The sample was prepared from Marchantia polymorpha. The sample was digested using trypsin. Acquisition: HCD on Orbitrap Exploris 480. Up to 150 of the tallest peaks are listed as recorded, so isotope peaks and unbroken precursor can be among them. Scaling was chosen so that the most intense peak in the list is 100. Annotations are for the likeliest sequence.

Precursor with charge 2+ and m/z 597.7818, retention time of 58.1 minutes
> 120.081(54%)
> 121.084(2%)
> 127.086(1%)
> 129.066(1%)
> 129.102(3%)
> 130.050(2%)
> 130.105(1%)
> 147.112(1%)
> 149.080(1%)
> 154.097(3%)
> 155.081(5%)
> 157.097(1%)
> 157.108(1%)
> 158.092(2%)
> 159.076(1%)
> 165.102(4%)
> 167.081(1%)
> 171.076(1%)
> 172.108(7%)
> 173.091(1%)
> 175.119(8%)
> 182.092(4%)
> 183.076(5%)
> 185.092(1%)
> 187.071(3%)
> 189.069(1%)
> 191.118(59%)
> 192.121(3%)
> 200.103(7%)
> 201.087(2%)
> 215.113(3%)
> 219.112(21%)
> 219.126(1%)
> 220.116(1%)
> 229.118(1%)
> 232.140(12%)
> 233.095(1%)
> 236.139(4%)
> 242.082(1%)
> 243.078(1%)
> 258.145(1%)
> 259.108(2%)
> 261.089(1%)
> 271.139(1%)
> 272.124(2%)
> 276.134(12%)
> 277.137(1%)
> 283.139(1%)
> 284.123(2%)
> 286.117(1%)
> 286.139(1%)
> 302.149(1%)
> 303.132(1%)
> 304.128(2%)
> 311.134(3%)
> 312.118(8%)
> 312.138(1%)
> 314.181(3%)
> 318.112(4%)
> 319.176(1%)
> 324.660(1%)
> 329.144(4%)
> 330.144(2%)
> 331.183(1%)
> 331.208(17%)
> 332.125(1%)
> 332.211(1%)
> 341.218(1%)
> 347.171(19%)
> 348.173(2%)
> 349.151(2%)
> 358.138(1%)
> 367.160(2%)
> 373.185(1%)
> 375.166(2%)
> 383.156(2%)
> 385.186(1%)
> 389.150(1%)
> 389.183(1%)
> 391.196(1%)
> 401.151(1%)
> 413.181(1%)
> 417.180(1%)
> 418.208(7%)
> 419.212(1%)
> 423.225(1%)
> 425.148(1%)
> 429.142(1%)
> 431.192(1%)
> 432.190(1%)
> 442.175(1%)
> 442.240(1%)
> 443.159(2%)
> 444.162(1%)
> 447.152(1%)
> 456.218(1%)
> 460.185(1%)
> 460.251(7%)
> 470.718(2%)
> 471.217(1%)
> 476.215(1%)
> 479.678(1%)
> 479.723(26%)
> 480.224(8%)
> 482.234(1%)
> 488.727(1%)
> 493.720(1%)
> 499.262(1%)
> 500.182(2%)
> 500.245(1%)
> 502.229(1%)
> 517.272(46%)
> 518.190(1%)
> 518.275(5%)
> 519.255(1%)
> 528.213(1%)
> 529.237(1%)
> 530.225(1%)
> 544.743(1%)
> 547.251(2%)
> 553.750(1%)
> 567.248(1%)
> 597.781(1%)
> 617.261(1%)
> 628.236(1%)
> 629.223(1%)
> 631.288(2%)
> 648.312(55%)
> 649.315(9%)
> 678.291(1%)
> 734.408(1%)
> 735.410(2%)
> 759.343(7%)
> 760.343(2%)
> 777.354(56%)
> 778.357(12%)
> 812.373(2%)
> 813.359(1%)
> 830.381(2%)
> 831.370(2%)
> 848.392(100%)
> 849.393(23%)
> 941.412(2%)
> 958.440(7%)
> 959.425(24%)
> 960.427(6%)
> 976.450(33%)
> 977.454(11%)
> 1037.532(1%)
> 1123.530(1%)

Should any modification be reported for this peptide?
No modifications to list.

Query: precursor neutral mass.
Using (m/z − 1.00728) × 2, the mass is 1193.549 Da.

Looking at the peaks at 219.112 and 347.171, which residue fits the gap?
Difference 128.059, in line with glutamine (Q) (residue mass 128.059).

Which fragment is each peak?
175.119 y(1) +R, 232.140 y(2) +G, 331.208 y(3) +V, 460.251 y(4) +E, 517.272 y(5) +G, 648.312 y(6) +M, 324.660 y(6)++, 777.354 y(7) +E, 389.183 y(7)++, 848.392 y(8) +A, 976.450 y(9) +Q, 488.727 y(9)++, 219.112 b(2) +AF, 347.171 b(3) +Q, 418.208 b(4) +A, 547.251 b(5) +E, 678.291 b(6) +M, 157.108 y(1)-H2O, 158.092 y(1)-NH3, 215.113 y(2)-NH3, 314.181 y(3)-NH3, 442.240 y(4)-H2O, 499.262 y(5)-H2O, 500.245 y(5)-NH3, 631.288 y(6)-NH3, 759.343 y(7)-H2O, 830.381 y(8)-H2O, 831.370 y(8)-NH3, 958.440 y(9)-H2O, 959.425 y(9)-NH3, 479.723 y(9)-H2O++, 553.750 y(10)-NH3++, 529.237 b(5)-H2O, 530.225 b(5)-NH3, 191.118 a(2), 319.176 a(3), 519.255 a(5), 597.781 parent++, 129.102 internal VG-CO, 157.097 internal VG, 159.076 internal GE-CO, 172.108 internal QA-CO, 173.091 internal AE-CO, 183.076 internal AE-H2O, 187.071 internal GE, 189.069 internal MG, 200.103 internal QA, 201.087 internal AE, 229.118 internal EV, 233.095 internal EM-CO, 243.078 internal EM-H2O, 261.089 internal EM, 276.134 internal FQ, 286.139 internal GEV, 311.134 internal QAE-H2O, 318.112 internal EMG, 329.144 internal QAE, 332.125 internal AEM, 389.150 internal AEMG, 417.180 internal MGEV, 447.152 internal EMGE, 460.185 internal QAEM, 476.215 internal FQAE, 120.081 imm. F, 121.084 imm. F 13C, 130.105 internal VG-CO 13C, 192.121 a(2) 13C, 220.116 b(2) 13C, 277.137 internal FQ 13C, 312.138 internal QAE-H2O 13C, 330.144 internal QAE 13C, 332.211 y(3) 13C, 348.173 b(3) 13C, 419.212 b(4) 13C, 480.224 y(9)-H2O++ 13C, 518.275 y(5) 13C, 649.315 y(6) 13C, 760.343 y(7)-H2O 13C, 778.357 y(7) 13C, 849.393 y(8) 13C, 960.427 y(9)-NH3 13C, 977.454 y(9) 13C

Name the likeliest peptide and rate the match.
AFQAEMGEVGR
Confidence: 99%

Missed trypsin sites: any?
None were missed.

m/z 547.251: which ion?
Ion: b(5). m/z: 547.251. Corresponds to the first 5 residues (AFQAE), charge 1+.

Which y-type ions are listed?
y1, y2, y3, y4, y5, y6, y7, y8 and y9.